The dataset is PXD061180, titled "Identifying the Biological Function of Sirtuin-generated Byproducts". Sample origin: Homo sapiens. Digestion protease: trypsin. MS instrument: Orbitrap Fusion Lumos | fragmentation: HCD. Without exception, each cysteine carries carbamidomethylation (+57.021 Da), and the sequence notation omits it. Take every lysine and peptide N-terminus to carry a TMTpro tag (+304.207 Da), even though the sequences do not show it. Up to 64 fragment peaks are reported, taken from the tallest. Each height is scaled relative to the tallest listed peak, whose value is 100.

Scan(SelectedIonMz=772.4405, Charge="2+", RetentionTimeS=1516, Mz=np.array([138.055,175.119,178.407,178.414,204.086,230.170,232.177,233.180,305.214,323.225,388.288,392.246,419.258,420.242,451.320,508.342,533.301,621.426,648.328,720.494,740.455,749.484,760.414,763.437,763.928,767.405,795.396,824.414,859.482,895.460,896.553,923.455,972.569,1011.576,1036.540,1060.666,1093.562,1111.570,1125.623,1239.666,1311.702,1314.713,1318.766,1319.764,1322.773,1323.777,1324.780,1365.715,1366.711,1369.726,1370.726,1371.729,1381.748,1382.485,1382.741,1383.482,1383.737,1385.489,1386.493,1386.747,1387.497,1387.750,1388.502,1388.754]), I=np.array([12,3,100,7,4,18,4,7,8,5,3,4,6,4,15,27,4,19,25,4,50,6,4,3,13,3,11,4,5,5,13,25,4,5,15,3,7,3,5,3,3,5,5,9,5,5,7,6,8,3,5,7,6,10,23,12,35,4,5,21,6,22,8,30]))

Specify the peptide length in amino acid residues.
8 residues long.

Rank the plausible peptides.
NNDFQLGK
Certainty: 0.99
Alternatives: none

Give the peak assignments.
451.32 y1 +K | 508.34 y2 +G | 621.43 y3 +L | 749.48 y4 +Q | 896.55 y5 +F | 1011.58 y6 +D | 1125.62 y7 +N | 419.26 b1 +N | 533.30 b2 +N | 648.33 b3 +D | 795.40 b4 +F | 923.46 b5 +Q | 1036.54 b6 +L | 1093.56 b7 +G | 767.41 a4 | 895.46 a5 | 763.44 prec-H2O++ | 763.93 prec-NH3++ | 305.21 tag ion

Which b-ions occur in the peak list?
b1, b2, b3, b4, b5, b6 and b7.

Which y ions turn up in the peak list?
y1, y2, y3, y4, y5, y6 and y7.

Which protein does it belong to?
Inhibitor of growth protein 3 (ING3, Q9NXR8), residues 257 to 264.